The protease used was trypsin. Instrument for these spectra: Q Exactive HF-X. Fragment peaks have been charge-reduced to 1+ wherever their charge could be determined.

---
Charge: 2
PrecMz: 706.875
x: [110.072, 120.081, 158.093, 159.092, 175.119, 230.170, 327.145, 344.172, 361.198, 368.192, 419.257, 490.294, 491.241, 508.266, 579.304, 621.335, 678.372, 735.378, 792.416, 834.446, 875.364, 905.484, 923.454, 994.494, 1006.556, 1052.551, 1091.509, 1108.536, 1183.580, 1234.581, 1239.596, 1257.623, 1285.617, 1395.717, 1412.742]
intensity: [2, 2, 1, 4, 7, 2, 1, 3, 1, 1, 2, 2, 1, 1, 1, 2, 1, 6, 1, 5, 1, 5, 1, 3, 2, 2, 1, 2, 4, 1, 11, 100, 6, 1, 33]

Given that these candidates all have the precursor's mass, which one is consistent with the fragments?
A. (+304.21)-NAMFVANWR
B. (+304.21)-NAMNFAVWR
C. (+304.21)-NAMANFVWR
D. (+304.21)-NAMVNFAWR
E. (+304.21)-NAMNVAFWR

Candidate E.

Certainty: very strong, 99%
Annotation: 120.081 = imm. F | 158.093 = y1-NH3 | 159.092 = imm. W | 175.119 = y1 | 344.172 = y2-NH3 | 361.198 = y2 | 419.257 = b1 | 490.294 = b2 | 491.241 = y3-NH3 | 508.266 = y3 | 579.304 = y4 | 621.335 = b3 | 678.372 = y5 | 735.378 = b4 | 792.416 = y6 | 834.446 = b5 | 905.484 = b6 | 923.454 = y7 | 994.494 = y8 | 1052.551 = b7 | 1412.742 = p